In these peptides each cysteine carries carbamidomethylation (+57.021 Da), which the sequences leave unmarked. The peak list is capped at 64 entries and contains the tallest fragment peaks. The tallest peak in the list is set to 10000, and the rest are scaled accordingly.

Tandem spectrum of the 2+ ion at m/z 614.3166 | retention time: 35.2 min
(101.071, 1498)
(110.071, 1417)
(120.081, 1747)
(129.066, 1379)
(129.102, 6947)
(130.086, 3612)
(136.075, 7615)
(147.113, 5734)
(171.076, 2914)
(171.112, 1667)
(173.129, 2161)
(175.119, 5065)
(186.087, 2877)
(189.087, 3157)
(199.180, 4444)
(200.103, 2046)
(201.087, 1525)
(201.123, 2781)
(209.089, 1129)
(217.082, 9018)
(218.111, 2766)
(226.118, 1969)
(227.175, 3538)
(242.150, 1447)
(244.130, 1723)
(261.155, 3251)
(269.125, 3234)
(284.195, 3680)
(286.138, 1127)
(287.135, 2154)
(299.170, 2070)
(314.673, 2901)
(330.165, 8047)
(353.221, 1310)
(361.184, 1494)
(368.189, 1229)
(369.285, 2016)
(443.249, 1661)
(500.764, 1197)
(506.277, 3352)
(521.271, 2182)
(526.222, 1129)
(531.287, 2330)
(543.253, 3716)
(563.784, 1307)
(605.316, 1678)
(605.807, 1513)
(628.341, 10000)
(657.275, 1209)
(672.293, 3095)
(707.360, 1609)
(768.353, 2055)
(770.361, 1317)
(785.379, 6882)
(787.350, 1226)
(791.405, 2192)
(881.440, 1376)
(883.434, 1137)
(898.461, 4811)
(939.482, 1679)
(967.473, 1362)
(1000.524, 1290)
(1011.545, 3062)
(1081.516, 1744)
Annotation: 147.113 y1 +K; 261.155 y2 +N; 521.271 y4 +PY; 672.293 y5 +E(+21.98); 785.379 y6 +L; 898.461 y7 +L; 1011.545 y8 +L; 506.277 y8²⁺; 217.082 b2 +TD; 330.165 b3 +L; 443.249 b4 +L; 707.360 b6 +LE(+21.98); 967.473 b8 +PY; 1081.516 b9 +N; 129.102 y1-H2O; 130.086 y1-NH3; 244.130 y2-NH3; 768.353 y6-NH3; 881.440 y7-NH3; 189.087 a2; 939.482 a8; 199.180 internal-LL-CO; 227.175 internal-LL; 136.075 Y immonium
Ranked matches:
1. TDLLLEPYNK + a sodium ion in place of a proton (+21.982 Da) (site open) - 0.90
Species: Homo sapiens | Measured neutral mass: 1226.619 Da

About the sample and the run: The sample was obtained from Homo sapiens. Sample details: strain: HEK293T; material: cell lysate; extract: anti-FLAG immunoprecipitate, 3×FLAG peptide eluate; time: 48 h after transfection. The peptides result from digestion with trypsin. The peptide ions were fragmented by HCD; the mass spectrometer was Q Exactive HF.